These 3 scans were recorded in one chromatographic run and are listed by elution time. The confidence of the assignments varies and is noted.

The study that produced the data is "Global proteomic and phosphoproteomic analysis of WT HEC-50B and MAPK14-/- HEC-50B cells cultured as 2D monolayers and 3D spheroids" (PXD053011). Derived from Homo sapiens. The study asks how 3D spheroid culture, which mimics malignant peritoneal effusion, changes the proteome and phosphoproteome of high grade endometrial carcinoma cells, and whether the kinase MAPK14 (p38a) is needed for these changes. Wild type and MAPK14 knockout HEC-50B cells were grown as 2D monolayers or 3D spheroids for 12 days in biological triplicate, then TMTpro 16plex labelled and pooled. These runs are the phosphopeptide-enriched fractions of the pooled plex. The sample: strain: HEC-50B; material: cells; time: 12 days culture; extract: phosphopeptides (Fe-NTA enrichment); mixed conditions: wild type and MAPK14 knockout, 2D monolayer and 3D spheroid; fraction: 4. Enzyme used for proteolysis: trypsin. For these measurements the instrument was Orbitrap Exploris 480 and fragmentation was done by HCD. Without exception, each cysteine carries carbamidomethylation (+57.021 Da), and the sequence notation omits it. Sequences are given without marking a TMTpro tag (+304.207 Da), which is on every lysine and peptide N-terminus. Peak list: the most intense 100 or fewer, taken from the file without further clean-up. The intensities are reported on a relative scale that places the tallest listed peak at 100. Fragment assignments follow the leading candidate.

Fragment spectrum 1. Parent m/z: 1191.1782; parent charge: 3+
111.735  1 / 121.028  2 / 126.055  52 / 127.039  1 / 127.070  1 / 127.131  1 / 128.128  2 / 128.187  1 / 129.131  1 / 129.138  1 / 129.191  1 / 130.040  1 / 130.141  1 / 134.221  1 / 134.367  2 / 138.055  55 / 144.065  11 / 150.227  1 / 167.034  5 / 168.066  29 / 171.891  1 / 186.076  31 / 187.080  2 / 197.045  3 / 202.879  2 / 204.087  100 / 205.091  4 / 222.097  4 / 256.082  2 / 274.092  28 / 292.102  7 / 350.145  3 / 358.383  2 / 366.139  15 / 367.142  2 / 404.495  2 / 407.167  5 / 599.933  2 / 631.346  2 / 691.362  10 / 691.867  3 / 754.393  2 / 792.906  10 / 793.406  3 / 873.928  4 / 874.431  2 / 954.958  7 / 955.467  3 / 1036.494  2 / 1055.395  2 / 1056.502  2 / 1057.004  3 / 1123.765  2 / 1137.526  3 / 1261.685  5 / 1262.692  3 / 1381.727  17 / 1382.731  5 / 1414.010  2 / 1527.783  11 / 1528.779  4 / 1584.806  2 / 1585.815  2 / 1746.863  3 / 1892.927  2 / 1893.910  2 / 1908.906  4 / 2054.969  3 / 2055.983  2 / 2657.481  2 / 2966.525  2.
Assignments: none made
Matches: no confident match
Neutral mass: 3570.513 Da

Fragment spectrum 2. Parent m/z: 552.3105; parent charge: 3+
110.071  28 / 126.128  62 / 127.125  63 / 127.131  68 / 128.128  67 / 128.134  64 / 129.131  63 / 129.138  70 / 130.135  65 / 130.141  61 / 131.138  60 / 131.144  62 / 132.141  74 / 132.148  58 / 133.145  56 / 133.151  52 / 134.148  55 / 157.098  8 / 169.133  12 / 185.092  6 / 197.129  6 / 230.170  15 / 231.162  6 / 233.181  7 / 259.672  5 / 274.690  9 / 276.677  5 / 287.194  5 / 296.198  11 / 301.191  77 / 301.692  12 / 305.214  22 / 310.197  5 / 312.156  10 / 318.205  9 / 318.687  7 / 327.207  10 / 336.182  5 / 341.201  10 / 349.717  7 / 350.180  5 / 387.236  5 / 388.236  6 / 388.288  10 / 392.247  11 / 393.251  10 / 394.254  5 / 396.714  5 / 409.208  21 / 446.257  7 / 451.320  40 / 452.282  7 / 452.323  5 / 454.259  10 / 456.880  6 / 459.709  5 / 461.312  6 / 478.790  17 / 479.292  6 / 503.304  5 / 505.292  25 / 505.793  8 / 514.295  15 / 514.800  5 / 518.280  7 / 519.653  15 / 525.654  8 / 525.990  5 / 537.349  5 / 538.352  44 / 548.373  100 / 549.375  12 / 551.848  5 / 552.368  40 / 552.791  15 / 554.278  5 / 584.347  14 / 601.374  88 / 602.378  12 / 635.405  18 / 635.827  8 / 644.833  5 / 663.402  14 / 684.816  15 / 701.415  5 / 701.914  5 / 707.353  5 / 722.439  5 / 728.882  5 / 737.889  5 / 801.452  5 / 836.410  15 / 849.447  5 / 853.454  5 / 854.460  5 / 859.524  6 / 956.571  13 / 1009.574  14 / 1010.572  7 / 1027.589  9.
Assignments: none made
Matches: no confident match
Neutral mass: 1653.910 Da

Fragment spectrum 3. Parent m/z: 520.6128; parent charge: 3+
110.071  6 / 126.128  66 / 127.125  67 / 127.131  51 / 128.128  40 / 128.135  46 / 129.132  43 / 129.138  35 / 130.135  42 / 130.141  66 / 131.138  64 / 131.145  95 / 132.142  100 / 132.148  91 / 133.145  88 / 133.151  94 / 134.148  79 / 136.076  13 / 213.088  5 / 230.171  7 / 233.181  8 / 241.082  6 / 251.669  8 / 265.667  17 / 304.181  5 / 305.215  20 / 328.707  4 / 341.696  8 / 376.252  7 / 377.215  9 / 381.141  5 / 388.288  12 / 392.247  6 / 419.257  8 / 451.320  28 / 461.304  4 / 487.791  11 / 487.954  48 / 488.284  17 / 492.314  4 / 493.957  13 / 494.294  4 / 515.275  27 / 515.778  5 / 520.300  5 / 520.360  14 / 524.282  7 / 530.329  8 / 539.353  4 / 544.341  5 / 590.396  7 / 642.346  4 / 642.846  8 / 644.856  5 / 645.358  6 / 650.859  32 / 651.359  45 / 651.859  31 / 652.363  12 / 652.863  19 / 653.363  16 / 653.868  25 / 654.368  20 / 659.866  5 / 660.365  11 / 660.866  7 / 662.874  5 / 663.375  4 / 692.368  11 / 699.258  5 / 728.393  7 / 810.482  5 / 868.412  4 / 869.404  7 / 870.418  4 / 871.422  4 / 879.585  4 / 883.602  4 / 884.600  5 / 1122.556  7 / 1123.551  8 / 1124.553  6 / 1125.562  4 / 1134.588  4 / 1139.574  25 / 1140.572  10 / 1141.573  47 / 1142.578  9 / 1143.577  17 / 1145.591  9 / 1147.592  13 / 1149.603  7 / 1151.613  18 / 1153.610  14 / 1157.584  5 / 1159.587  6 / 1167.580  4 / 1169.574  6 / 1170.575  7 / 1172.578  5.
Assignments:
451.320	y(1)
487.791	y(5)^2+
1141.573	y(6)
419.257	b(1)
590.396	y(2)-NH3
810.482	y(4)-NH3
692.368	b(4)-H3PO4
487.954	p-H3PO4^3+
136.076	imm(Y)
305.215	intact tag
126.128	tag reporter
127.125	tag reporter
127.131	tag reporter
128.128	tag reporter
128.135	tag reporter
129.132	tag reporter
129.138	tag reporter
130.135	tag reporter
130.141	tag reporter
131.138	tag reporter
131.145	tag reporter
132.142	tag reporter
132.148	tag reporter
133.145	tag reporter
133.151	tag reporter
134.148	tag reporter
488.284	p-H3PO4^3+ isotope
1142.578	y(6) isotope
Matches:
#1 NS(+79.97)FGYRK | 0.95
Calculated monoisotopic mass: 1558.8154 Da
Precursor mass error: +0.7 ppm
Explained intensity: 65%
Bonds covered: 3 of 6
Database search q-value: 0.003
Protein: La-related protein 4B (LARP4B, Q92615)
Neutral mass: 1558.817 Da